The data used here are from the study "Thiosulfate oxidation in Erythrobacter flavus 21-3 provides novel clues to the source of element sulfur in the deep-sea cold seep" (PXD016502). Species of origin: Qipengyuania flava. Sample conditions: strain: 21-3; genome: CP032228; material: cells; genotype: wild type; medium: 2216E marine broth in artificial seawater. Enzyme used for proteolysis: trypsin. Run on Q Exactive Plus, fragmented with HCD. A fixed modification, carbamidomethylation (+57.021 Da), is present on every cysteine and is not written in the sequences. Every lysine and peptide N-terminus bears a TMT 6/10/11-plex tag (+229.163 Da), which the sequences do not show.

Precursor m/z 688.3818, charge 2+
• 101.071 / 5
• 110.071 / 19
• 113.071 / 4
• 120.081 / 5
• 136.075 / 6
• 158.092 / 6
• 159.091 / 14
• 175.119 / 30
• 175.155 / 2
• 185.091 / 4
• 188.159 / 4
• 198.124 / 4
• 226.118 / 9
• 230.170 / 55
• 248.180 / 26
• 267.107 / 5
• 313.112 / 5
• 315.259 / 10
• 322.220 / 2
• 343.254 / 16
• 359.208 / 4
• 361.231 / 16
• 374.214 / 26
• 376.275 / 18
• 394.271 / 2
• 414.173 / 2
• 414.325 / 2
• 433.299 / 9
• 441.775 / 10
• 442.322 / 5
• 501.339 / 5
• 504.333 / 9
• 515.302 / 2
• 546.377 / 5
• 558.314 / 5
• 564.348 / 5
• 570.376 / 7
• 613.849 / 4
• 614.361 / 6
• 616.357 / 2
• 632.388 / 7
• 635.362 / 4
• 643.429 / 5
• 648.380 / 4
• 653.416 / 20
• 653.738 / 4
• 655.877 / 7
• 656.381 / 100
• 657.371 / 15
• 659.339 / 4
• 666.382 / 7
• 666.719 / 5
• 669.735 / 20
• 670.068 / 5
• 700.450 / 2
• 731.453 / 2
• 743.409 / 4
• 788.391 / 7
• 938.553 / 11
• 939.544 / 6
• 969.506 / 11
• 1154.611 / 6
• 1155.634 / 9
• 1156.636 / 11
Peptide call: IVQM(ox)VADAQR (secure, 99%)
Mass error: -0.1 ppm | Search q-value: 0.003 | From protein: Heavy metal translocating P-type ATPase (D0Y83_08960, A0A222EVK9) | Protein positions: 355-364 | Observed mass: 1374.749 Da
Annotation:
prec-CH4SO 2+ 656.381
whole tag 230.170
y1 175.119
y3 374.214
b4-CH4SO 653.416
b1 343.254
y9-CH4SO 969.506
b7-CH4SO 938.553
a1 315.259
b3 570.376
y1-NH3 158.092
b2 442.322
Q immonium 101.071
y6 659.339
a2 414.325